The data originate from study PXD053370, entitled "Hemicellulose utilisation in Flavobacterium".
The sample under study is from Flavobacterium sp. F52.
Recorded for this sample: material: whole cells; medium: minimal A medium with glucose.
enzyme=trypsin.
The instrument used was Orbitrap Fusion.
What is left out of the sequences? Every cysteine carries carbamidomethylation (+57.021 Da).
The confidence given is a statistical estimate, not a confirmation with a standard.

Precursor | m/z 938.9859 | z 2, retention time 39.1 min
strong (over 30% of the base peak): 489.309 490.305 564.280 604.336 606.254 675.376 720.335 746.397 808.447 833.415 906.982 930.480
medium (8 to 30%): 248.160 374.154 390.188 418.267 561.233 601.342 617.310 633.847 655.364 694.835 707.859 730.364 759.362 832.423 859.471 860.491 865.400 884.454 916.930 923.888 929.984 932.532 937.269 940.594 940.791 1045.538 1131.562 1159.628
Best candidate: M[+15.9949]NKSELIDAIAADAGITK
Confidence: 0.99
Close rivals: nothing close
Elemental formula: C79H137N21O29S
Intensity explained: 45%
Cleavages seen: 11 of 17
Source protein: DNA-binding protein HU-beta (hupB, A0A1G5JGU9)
Observed mass: 1875.957 Da
Ions assigned: y2 (248.160); b3 (390.188); y4 (418.267); y5 (489.309); y6 (604.336); b5 (606.254); y7 (675.376); b13^2 (694.835); b14^2 (730.364); y8 (746.397); y16^2 (808.447); b7 (832.423); y9 (859.471); precursor-18^2 (929.984); precursor-17^2 (930.480); y11 (1045.538); b10 (1131.562)